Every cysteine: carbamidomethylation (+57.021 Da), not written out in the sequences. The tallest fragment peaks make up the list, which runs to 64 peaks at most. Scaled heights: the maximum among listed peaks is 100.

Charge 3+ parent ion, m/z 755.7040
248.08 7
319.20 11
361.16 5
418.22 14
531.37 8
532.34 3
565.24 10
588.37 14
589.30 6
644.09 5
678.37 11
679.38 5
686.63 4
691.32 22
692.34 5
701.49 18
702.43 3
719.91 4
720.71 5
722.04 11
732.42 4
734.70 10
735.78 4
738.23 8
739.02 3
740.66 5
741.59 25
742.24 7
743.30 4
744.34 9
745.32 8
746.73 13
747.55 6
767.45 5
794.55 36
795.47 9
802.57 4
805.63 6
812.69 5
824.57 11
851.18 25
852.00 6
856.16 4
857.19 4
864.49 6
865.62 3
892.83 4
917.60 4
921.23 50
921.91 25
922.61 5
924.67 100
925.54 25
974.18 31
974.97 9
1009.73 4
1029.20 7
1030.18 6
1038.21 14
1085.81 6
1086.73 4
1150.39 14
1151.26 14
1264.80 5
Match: [+43.0058]-FGAVFLWDTGSSVGEITGHNK (prob. 40%)
Measured neutral mass: 2264.090 Da
Matched peaks: 248.08 b2 | 319.20 b3 | 418.22 b4 | 565.24 b5 | 678.37 b6 | 679.38 b6 M+1 | 701.49 y14++ | 734.70 b14++ | 794.55 y15++ | 851.18 y16++ | 864.49 b7 | 865.62 b7 M+1 | 924.67 y17++ | 974.18 y18++ | 1009.73 y19++ | 1038.21 y20++

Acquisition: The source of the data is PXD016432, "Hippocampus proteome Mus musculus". This sample is of Mus musculus origin. Protein cleavage by trypsin. The measurements used Orbitrap Fusion ETD as the mass spectrometer and CID for fragmentation. Fragment tolerance: 0.5 m/z.